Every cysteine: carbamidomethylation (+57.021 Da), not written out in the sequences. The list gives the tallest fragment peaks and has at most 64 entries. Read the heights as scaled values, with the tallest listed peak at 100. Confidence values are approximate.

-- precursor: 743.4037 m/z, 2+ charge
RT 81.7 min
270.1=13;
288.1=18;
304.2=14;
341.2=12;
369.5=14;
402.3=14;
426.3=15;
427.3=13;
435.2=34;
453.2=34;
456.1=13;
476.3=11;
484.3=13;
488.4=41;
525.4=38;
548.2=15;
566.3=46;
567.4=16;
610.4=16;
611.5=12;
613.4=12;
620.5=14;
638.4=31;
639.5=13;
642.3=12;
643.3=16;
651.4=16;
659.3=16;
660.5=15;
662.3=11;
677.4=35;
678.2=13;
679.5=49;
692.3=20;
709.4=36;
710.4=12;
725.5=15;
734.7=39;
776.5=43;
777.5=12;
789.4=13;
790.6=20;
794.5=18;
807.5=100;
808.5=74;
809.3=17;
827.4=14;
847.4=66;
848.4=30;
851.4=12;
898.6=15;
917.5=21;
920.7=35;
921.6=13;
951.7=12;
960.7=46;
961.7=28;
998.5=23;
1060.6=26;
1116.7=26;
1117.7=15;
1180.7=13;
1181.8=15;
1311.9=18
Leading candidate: [Gln->pyro-Glu]-QLLDLIDGM[Oxidation]SLLR
Confidence: 99%
Modified residues: cyclisation to pyroglutamate on the N-terminus and oxidation on M9; Chemical formula: C65H112N16O21S; Calculated mass: 1484.7909 Da; Intensity explained: 39%; From protein: Mannose-1-phosphate guanylyltransferase (H641_06955, U1EWD7); Residues: 26-38; Species: Cutibacterium granulosum
Labelled peaks: y2 288.1, b4-H2O 435.2, b4 453.2, y4 488.4, b5 566.3, b5 isotope 567.4, b6-NH3 662.3, b6 679.5, y6 692.3, p-H2O++ 734.7, b7-H2O 776.5, b7-H2O isotope 777.5, y7-H2O 789.4, b7 794.5, y7 807.5, b8 851.4, y8 920.7, y8 isotope 921.6, b9 998.5, b11-H2O 1180.7

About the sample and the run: Organism: Cutibacterium granulosum DSM 20700. Proteolytic enzyme: trypsin. Instrument: Orbitrap Fusion Lumos, CID. Fragment m/z values are accurate only to about 0.5.